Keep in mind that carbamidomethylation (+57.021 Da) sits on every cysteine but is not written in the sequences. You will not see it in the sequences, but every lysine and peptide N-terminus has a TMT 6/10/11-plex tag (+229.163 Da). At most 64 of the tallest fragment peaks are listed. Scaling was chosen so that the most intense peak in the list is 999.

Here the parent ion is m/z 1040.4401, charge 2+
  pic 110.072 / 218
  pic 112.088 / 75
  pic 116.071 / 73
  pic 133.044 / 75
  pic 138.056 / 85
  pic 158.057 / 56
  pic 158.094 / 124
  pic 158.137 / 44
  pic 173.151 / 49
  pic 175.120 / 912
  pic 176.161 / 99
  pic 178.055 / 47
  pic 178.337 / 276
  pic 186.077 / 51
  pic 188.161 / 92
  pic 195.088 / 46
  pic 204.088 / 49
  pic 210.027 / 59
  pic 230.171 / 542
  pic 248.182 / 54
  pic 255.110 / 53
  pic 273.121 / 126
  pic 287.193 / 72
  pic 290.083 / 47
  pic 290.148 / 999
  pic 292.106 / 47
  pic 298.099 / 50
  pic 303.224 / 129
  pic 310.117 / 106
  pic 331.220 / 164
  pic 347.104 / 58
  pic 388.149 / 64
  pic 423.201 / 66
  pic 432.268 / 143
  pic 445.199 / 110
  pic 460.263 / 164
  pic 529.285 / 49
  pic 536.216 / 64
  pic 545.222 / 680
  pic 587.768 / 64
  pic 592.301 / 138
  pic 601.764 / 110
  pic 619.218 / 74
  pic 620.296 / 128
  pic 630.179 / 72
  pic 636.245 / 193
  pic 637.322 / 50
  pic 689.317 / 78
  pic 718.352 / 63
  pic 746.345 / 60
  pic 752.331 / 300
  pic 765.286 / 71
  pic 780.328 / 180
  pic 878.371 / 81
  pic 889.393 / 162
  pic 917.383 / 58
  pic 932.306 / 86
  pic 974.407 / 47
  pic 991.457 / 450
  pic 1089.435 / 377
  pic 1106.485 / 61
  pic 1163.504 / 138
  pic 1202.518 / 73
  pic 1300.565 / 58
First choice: TECCHGDLLECADDR 99%
Calculated monoisotopic mass: 2078.8659 Da | Precursor error: -0.1 ppm | Backbone bonds with an ion: 12 of 14 | Taxon: Homo sapiens | Termini: one end was not made by the enzyme | Stretches of unproven order: C11-D13
Peaks accounted for:
imm. H	110.072
imm. R-NH3	112.088
imm. C(cam)	133.044
y(1)-NH3	158.094
y(1)	175.120
HG internal	195.088
cleaved tag	230.171
y(2)-NH3	273.121
EC internal	290.083
y(2)	290.148
CH internal	298.099
a(1)	303.224
HGD internal	310.117
b(1)	331.220
CAD internal	347.104
y(3)-NH3	388.149
HGDL internal	423.201
a(2)	432.268
b(2)	460.263
b(7)-H2O++	536.216
b(7)++	545.222
a(3)	592.301
b(8)++	601.764
y(5)-NH3	619.218
b(3)	620.296
y(5)	636.245
a(4)	752.331
y(6)	765.286
b(4)	780.328
y(7)	878.371
a(5)	889.393
b(5)	917.383
b(6)	974.407
y(8)	991.457
b(7)	1089.435
y(9)	1106.485
y(10)	1163.504
b(8)	1202.518
y(11)	1300.565

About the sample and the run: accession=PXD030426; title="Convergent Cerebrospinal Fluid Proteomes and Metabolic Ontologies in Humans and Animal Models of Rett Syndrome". Species listed for the study: Homo sapiens and Rattus norvegicus. Enzyme used for proteolysis: trypsin. Run on Orbitrap Fusion Lumos, fragmented with HCD.